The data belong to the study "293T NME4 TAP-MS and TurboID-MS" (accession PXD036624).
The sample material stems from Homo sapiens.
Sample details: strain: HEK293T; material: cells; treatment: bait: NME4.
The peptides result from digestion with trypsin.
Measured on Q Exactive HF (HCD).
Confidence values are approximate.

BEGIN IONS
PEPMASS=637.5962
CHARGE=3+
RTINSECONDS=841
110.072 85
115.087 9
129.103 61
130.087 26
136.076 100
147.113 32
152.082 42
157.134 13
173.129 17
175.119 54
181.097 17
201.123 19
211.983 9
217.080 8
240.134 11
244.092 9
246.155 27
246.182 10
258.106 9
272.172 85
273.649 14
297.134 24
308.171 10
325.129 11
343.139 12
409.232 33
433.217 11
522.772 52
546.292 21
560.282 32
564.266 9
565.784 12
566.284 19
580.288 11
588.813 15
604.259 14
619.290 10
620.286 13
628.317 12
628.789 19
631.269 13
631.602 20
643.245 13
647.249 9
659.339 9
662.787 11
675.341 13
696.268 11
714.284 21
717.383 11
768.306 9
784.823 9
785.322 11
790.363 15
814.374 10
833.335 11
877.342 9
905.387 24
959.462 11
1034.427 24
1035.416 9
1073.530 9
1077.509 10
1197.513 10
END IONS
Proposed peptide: [+42.0106]-HYNGEAYEDDEHHPR - 80% or another sequence or form - 20%
Observed mass: 1909.767 Da
Matched peaks:
- 175.119: y1
- 272.172: y2
- 409.232: y3
- 546.292: y4
- 273.649: y4²⁺
- 675.341: y5
- 790.363: y6
- 905.387: y7
- 1034.427: y8
- 784.823: y13²⁺
- 343.139: b2
- 643.245: b5
- 714.284: b6
- 877.342: b7
- 325.129: b2-H2O
- 696.268: b6-H2O
- 152.082: a1
- 110.072: immonium H
- 136.076: immonium Y
- 785.322: y13²⁺ isotope